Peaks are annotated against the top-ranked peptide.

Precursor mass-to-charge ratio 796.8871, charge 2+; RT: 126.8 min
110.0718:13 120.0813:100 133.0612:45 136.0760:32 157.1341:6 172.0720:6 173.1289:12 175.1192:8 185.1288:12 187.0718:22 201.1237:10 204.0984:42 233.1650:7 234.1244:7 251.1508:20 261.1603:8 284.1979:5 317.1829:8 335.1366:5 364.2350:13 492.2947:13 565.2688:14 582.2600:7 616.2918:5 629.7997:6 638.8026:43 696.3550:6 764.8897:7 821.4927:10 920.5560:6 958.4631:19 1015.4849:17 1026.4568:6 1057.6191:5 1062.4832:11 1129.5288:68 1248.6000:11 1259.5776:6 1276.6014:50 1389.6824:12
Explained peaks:
* 133.0612 = y1
* 204.0984 = y2
* 317.1829 = y3
* 251.1508 = b2
* 364.2350 = b3
* 492.2947 = b4
* 958.4631 = b8
* 1015.4849 = b9
* 1129.5288 = b10
* 565.2688 = b10++
* 1276.6014 = b11
* 638.8026 = b11++
* 1389.6824 = b12
* 187.0718 = y2-NH3
* 1259.5776 = b11-NH3
* 629.7997 = b11-H2O++
* 1248.6000 = a11
* 157.1341 = internal-LA-CO
* 172.0720 = internal-GN
* 185.1288 = internal-LA
* 233.1650 = internal-FL-CO
* 261.1603 = internal-FL
* 335.1366 = internal-YGN
* 110.0718 = immonium H
* 120.0813 = immonium F
* 136.0760 = immonium Y
First choice: LHLQSTDYGNFLAN (probable)
PTMs: none
Molecular formula: C71H105N19O23
Calculated mass: 1591.7631 Da
Matched intensity: 85%
Measured neutral mass: 1591.760 Da

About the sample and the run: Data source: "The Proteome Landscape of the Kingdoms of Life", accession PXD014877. Sample details: organism: Gallus gallus; fraction: high-pH fraction 7. The protease used was trypsin. The peptide ions were fragmented by HCD; the mass spectrometer was Q Exactive.